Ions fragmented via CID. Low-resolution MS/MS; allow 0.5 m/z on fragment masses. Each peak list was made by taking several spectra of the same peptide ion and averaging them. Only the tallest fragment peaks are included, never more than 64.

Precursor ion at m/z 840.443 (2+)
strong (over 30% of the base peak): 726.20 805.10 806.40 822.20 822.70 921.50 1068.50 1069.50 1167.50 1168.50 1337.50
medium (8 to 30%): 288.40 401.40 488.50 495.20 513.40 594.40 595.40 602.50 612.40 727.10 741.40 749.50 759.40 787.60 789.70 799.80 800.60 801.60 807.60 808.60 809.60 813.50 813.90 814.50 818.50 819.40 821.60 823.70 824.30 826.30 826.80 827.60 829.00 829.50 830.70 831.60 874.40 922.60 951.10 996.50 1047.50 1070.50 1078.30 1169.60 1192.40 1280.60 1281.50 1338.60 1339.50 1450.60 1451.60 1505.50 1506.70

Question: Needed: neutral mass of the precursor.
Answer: The expression (m/z − 1.00728) × 2 evaluates to 1678.871 Da.

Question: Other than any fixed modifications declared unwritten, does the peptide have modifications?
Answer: Yes - oxidation on M7.

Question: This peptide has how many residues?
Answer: Residues: 15.

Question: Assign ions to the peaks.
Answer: 288.40: y2 | 401.40: y3 | 488.50: y4 | 602.50: y5 | 749.50: y6 | 806.40: y7 | 921.50: y8 | 1068.50: y9 | 1167.50: y10 | 1280.60: y11 | 1337.50: y12 | 1450.60: y13 | 726.20: y13^2+ | 513.40: b5 | 612.40: b6 | 759.40: b7 | 874.40: b8 | 1192.40: b11 | 495.20: b5-H2O | 594.40: b6-H2O | 741.40: b7-H2O | 831.60: precursor-H2O^2+ | 807.60: y7 M+1 | 922.60: y8 M+1 | 1069.50: y9 M+1 | 1168.50: y10 M+1 | 1281.50: y11 M+1 | 1338.60: y12 M+1 | 1451.60: y13 M+1

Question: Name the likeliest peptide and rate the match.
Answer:
1) TQLGLVM[+15.9949]DGFNSLLR | secure, 99%

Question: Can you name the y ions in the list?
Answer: y2, y3, y4, y5, y6, y7, y8, y9, y10, y11, y12 and y13.

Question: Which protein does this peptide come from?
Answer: Phosphatidylinositol-3-phosphatase SAC1 (Sacm1l, Q9ES21), residues 466 to 480.